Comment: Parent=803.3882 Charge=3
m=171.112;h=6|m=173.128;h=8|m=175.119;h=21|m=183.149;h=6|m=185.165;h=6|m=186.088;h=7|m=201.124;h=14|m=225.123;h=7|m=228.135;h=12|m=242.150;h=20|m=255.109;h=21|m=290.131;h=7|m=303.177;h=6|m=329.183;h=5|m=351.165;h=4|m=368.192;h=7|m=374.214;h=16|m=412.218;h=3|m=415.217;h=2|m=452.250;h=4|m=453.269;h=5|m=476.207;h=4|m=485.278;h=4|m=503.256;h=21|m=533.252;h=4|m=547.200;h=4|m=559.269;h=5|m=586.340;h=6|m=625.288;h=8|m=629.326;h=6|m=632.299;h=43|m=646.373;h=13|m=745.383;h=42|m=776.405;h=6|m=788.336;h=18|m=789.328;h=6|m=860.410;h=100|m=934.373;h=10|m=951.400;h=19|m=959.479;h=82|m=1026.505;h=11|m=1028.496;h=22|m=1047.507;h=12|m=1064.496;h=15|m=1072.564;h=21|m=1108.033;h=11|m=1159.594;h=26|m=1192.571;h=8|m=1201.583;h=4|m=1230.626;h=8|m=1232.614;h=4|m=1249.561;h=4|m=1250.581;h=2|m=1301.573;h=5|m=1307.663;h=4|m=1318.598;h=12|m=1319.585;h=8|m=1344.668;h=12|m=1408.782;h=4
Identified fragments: 173.128 (int SL-CO); 175.119 (y1); 186.088 (int NA); 201.124 (int SL); 225.123 (b2-NH3); 228.135 (int IN); 242.150 (b2); 303.177 (y2); 329.183 (b3); 374.214 (y3); 412.218 (b4-H2O); 415.217 (int SLVD); 503.256 (y4); 559.269 (b5); 632.299 (y5); 745.383 (y6); 788.336 (b7); 860.410 (y7); 934.373 (b8-NH3); 951.400 (b8); 959.479 (y8); 1064.496 (b9); 1072.564 (y9); 1159.594 (y10); 1230.626 (y11); 1249.561 (b11); 1318.598 (b12-H2O); 1319.585 (b12-NH3); 1344.668 (y12)
Proposed sequence: LQSTENDYINASLVDIEEAQR (confidence 99%)
Theoretical neutral mass: 2407.1503 Da; Precursor mass error: -3.1 ppm; Matched intensity: 73%; Bond coverage: 17 of 20; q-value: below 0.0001; Measured neutral mass: 2407.143 Da; Order not shown by the fragments: L1-Q2, T4-E5, N6-D7

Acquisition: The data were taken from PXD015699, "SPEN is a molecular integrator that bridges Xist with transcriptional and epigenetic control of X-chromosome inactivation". The sample under study is from Mus musculus. Experimental condition: material: nuclear extract; extract: GFP-trap immunoprecipitate. Cleavage enzyme: trypsin. Instrument used: Q Exactive HF-X. Fragmentation used: HCD.